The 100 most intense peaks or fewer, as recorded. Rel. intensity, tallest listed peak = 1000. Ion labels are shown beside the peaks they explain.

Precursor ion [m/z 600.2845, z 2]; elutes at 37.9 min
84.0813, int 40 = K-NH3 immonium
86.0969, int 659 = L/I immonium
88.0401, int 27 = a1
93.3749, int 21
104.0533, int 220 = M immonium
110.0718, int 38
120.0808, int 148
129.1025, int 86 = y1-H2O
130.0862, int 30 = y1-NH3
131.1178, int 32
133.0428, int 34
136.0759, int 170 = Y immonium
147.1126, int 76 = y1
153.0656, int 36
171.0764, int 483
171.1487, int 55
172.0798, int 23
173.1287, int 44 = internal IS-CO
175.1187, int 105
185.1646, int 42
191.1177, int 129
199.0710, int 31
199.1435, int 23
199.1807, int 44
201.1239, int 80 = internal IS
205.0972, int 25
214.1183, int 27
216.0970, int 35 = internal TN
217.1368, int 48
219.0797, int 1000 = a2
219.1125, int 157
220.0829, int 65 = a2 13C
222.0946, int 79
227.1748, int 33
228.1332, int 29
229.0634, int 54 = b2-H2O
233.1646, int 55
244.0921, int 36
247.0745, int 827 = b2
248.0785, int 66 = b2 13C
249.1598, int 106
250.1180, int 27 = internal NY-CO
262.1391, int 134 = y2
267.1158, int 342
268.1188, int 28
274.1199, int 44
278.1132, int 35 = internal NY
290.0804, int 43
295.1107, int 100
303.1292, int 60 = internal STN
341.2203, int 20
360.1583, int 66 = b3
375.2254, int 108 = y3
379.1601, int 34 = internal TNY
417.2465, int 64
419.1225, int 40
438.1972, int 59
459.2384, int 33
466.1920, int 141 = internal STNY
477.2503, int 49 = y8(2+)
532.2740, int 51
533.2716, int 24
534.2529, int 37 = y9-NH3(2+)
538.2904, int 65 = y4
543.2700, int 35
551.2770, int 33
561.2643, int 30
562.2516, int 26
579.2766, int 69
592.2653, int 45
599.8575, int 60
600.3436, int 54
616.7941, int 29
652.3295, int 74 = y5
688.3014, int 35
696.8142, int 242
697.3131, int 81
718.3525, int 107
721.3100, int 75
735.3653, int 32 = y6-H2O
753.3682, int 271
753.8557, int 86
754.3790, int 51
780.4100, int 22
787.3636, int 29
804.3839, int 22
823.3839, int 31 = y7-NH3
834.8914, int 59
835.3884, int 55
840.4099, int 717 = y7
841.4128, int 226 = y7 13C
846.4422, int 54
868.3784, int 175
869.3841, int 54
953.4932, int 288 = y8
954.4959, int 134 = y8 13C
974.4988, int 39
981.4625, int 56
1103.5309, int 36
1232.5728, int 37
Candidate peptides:
#1 DMISTNYIDK, 99%
Modified residues: none
Calculated monoisotopic mass: 1198.5540 Da
Bonds covered: 7 of 9
From protein: Uncharacterized protein (PSYICH_LOCUS4384, A0A9P0CR35)
Organism: Psylliodes chrysocephalus
Order not shown by the fragments: D1-M2, S4-T5
Likely also present: MYIC(+57.02)EEQKWDLER (3+, m/z 600.61): 175.1187 (y1); 295.1107 (b2); 417.2465 (y3); 532.2740 (y4); 718.3525 (y5); 846.4422 (y6); 974.4988 (y7)

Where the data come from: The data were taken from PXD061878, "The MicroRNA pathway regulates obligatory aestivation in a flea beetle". The specimen is from Psylliodes chrysocephalus. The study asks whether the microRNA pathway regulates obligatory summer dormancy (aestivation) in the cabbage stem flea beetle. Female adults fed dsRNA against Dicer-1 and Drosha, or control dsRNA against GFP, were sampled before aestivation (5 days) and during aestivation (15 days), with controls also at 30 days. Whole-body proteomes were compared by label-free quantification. Experimental condition: material: whole body, adult females (pool of 4). The digestion used trypsin. How were the spectra acquired? On Q Exactive, using HCD.